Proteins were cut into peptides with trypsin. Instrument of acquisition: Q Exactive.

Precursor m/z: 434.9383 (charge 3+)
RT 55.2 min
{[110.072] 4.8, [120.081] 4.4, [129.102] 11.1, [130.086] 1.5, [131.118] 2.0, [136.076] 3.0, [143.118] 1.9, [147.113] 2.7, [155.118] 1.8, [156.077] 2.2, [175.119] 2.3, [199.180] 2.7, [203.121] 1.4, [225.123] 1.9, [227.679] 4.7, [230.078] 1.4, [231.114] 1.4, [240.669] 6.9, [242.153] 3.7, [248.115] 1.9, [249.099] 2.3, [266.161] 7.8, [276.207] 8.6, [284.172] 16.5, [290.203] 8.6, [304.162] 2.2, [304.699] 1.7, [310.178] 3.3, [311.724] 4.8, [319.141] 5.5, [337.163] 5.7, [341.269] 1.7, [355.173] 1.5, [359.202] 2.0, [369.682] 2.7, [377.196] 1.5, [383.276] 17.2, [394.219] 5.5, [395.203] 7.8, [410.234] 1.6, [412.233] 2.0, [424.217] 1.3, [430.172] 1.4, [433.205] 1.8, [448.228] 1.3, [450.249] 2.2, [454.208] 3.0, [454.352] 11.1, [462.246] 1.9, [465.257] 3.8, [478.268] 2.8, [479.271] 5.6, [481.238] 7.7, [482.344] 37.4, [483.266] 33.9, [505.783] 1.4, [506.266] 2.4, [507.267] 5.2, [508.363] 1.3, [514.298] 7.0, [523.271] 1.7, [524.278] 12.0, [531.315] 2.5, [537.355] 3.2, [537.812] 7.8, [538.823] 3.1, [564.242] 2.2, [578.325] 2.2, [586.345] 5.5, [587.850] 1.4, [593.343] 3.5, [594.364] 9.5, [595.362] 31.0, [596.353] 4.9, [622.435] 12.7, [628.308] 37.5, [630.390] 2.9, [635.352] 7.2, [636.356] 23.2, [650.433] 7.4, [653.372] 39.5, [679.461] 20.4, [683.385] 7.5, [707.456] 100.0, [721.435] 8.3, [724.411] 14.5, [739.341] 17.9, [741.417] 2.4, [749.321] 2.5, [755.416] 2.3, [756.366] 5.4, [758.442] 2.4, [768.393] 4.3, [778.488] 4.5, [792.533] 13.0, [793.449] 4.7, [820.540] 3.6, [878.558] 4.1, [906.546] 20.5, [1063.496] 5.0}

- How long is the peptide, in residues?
  12 residues in total.

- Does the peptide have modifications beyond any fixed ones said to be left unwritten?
  No reportable modification.

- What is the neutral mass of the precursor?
  It is 1301.793 Da, since (m/z − 1.00728) × 3 gives that value.

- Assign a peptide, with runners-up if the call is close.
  {"LLRVPAGLAQHK": "99%"}

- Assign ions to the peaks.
  147.113 is y1, 284.172 is y2, 412.233 is y3, 483.266 is y4, 596.353 is y5, 653.372 is y6, 724.411 is y7, 538.823 is y10++, 595.362 is y11++, 383.276 is b3, 482.344 is b4, 290.203 is b5++, 650.433 is b6, 707.456 is b7, 820.540 is b8, 129.102 is y1-H2O, 130.086 is y1-NH3, 266.161 is y2-H2O, 394.219 is y3-H2O, 395.203 is y3-NH3, 465.257 is y4-H2O, 199.180 is a2, 454.352 is a4, 622.435 is a6, 679.461 is a7, 337.163 is int. AQH, 450.249 is int. LAQH, 110.072 is immonium H

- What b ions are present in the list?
  b3, b4, b5, b6, b7 and b8.

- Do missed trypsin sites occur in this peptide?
  Missed sites: 1, after R3.

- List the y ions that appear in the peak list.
  y1, y2, y3, y4, y5, y6, y7, y10 and y11.

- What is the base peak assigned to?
  Peak at m/z 707.456, assigned b7: the first 7 residues (LLRVPAG), charge 1+.